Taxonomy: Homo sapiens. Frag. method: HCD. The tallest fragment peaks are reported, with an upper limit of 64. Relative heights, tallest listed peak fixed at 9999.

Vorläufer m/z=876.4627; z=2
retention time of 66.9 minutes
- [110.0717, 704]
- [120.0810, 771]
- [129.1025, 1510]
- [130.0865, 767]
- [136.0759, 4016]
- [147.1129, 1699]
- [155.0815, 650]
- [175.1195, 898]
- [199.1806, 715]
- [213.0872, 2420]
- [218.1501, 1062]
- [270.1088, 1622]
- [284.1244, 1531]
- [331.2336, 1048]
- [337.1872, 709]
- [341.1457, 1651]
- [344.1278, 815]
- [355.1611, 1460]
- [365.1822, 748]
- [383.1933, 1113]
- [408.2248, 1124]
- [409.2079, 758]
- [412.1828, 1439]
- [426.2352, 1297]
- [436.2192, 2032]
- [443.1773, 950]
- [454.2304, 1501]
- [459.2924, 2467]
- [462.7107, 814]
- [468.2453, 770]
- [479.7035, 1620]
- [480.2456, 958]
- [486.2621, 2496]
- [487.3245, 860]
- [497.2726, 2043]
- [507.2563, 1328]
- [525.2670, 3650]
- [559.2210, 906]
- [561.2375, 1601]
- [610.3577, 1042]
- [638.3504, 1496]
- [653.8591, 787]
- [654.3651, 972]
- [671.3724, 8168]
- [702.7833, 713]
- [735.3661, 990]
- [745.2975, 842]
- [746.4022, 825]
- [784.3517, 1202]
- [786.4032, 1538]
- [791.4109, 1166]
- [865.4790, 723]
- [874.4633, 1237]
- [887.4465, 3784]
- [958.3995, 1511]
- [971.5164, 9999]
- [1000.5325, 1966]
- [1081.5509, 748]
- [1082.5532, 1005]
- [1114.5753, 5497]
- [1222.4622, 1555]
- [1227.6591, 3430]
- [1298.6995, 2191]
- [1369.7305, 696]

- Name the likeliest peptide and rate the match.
  LGPDAAINLTDPDGALAK
ID confidence: confident

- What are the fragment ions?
  * 129.10 = y(1)-H2O
* 130.09 = y(1)-NH3
* 147.11 = y(1)
* 155.08 = internal GP
* 213.09 = internal PD
* 218.15 = y(2)
* 270.11 = internal GPD
* 284.12 = internal PDA
* 331.23 = y(3)
* 341.15 = internal GPDA
* 355.16 = internal PDAA
* 365.18 = b(4)-H2O
* 383.19 = b(4)
* 426.24 = a(5)
* 436.22 = b(5)-H2O
* 454.23 = b(5)
* 459.29 = y(5)
* 468.25 = internal PDAAI
* 497.27 = a(6)
* 507.26 = b(6)-H2O
* 525.27 = b(6)
* 610.36 = a(7)
* 638.35 = b(7)
* 671.37 = y(7)
* 735.37 = b(8)-NH3
* 786.40 = y(8)
* 791.41 = y(16) 2+
* 865.48 = b(9)
* 887.45 = y(9)
* 1000.53 = y(10)
* 1081.55 = b(11)
* 1082.55 = b(11) isotope
* 1114.58 = y(11)
* 1227.66 = y(12)
* 1298.70 = y(13)
* 1369.73 = y(14)

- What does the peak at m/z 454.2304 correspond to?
  The ion at m/z 454.2304 is b(5), corresponding to the first 5 residues (LGPDA), charge 1+.

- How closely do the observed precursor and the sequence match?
  Error in ppm: +0.4 (calculated m/z 876.4623).